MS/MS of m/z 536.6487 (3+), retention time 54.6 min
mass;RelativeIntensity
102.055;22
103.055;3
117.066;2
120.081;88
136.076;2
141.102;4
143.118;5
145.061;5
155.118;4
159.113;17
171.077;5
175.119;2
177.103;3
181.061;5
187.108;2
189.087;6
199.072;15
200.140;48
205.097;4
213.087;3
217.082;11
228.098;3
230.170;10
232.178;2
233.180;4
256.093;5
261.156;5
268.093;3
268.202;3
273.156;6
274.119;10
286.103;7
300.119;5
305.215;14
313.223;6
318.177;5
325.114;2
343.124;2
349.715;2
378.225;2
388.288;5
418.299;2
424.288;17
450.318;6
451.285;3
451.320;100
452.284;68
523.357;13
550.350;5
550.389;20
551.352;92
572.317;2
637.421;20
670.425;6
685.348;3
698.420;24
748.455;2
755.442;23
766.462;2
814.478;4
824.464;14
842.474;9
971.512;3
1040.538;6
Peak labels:
  102.055 imm. E
  117.066 internal GS-CO
  120.081 imm. F
  145.061 internal GS
  159.113 internal SV-CO
  177.103 internal FG-CO
  187.108 internal SV
  189.087 internal SE-CO
  199.072 internal SE-H2O
  205.097 internal FG
  217.082 internal SE
  305.215 tag ion
  424.288 a1
  451.320 y1
  452.284 b1
  523.357 a2
  550.389 y2
  551.352 b2
  637.421 y3
  670.425 a3
  698.420 b3
  748.455 y4-H2O
  755.442 b4
  766.462 y4
  814.478 a5
  824.464 b5-H2O
  842.474 b5
  971.512 b6
  1040.538 b7-H2O
Proposed peptide: [TMTpro]-FVFGSESVK[TMTpro]
Probability correct: 0.99
Not ruled out: none
Modifications: a TMTpro tag on the N-terminus and a TMTpro tag on K9
Calculated mass: 1606.9216 Da
Precursor mass error: +1.7 ppm
Share of listed intensity explained: 76%
Bond coverage: 8 of 8
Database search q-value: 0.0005
Precursor neutral mass: 1606.924 Da

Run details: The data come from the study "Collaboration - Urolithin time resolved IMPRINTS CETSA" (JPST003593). The specimen is from Homo sapiens. The sample: strain: HEK293; material: cells; fraction: 18. Proteins were proteolysed with trypsin. Fragment spectra were generated by HCD and measured on Q Exactive.